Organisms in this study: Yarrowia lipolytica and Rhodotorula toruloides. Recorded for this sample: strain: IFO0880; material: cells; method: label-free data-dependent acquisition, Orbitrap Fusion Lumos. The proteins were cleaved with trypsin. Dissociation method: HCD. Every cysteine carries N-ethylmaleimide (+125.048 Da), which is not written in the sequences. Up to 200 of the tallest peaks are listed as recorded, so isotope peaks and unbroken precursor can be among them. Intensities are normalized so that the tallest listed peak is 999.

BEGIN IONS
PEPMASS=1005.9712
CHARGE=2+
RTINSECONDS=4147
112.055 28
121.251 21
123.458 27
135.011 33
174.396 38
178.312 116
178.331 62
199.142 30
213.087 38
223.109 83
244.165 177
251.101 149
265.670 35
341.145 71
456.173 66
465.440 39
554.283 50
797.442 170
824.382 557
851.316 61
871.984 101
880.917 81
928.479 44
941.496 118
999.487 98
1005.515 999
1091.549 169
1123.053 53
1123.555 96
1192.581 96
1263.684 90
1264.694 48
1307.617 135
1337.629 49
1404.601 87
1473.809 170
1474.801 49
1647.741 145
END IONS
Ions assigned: 213.09 int PD, 223.11 a2, 244.17 y2, 251.10 b2, 341.15 int PDQ, 456.17 int PDQD, 554.28 int PVDEI, 797.44 y7, 824.38 y14 2+, 880.92 y15 2+, 928.48 y8, 1091.55 y9, 1192.58 y10, 1307.62 y11, 1647.74 y14
Top hit: SYIPDQDTYMPVDEIPK (99%)
Calculated mass: 2009.9292 Da | Precursor mass error: -0.7 ppm | Backbone bonds with an ion: 8 of 16 | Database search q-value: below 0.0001 | Residues the ladder does not order: S1-Y2, P4-Q6, P11-I15, P16-K17